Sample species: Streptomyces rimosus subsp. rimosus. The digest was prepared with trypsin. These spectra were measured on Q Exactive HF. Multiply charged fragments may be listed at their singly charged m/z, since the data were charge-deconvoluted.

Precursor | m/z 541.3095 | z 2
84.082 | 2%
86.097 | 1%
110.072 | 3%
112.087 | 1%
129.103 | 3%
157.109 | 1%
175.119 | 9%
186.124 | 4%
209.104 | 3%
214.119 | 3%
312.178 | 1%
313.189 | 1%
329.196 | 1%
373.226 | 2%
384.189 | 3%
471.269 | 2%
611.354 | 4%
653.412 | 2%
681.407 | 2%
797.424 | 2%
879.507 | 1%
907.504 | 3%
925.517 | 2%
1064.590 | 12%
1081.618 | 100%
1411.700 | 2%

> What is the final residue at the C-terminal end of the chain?
Residue: arginine (R).

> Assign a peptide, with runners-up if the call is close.
RKGEPLPER [confident, 99%]

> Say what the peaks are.
* 84.082 = imm K-NH3
* 86.097 = imm L/I
* 112.087 = imm R-NH3
* 157.109 = y1-H2O
* 175.119 = y1
* 384.189 = y3-NH3
* 471.269 = b4
* 611.354 = y5
* 653.412 = a6
* 681.407 = b6
* 797.424 = y7
* 879.507 = a8
* 907.504 = b8
* 925.517 = y8
* 1081.618 = parent